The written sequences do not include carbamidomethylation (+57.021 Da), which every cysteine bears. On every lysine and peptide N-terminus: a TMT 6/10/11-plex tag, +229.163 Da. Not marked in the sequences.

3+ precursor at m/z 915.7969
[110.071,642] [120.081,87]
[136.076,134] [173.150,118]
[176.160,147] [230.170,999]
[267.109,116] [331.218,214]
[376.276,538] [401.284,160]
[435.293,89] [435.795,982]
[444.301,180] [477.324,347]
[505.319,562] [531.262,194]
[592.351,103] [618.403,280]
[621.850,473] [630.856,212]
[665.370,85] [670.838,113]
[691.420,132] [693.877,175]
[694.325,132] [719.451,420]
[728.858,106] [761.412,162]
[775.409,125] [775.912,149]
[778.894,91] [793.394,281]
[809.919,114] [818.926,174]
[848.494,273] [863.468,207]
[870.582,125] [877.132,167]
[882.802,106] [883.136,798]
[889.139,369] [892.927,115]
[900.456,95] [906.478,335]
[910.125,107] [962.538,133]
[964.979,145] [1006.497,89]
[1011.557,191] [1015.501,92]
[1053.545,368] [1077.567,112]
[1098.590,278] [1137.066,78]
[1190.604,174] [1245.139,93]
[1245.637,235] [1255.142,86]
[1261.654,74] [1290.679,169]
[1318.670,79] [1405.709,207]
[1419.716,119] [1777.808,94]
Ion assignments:
376.276 y1 +K
505.319 y2 +E
618.403 y3 +I
719.451 y4 +T
848.494 y5 +E
1011.557 y6 +Y
1098.590 y7 +S
1261.654 y8 +Y
1318.670 y9 +G
1405.709 y10 +S
1777.808 y13 +PCD
331.218 b1 +T
444.301 b2 +I
401.284 b3++ +K
670.838 b7++
870.582 b4-H3PO4
435.795 b4-H3PO4++
621.850 b7-H3PO4++
665.370 b8-H3PO4++
693.877 b9-H3PO4++
775.409 b10-H3PO4++
818.926 b11-H3PO4++
900.456 b12-H3PO4++
964.979 b13-H3PO4++
1015.501 b14-H3PO4++
883.136 precursor-H3PO4+++
910.125 precursor-NH3+++
136.076 Y immonium
230.170 intact tag
775.912 b10-H3PO4++ 13C
Call: TIKS[Phospho]PCDSGYSYETIEK
Confidence: confident
Modifications: phosphorylation on S4
Precursor mass error: +3.6 ppm
Bonds covered: 14 of 16
Protein: Microtubule-associated protein 1B (Map1b, P15205)
Position in protein: 1905-1921
Species: Rattus norvegicus
Measured neutral mass: 2744.369 Da

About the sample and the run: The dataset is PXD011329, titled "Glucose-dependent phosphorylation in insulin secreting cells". The biological source of the sample is Rattus norvegicus. Sample conditions: strain: INS-1E; material: cell lysate; medium: Krebs-Ringer bicarbonate HEPES buffer; extract: TiO2 phosphopeptide-enriched; multiplexed conditions: high glucose 16.7 mM and low glucose 2.5 mM at 5, 30 and 60 min. Proteolytic enzyme: trypsin. The measurements were made on LTQ Orbitrap Elite.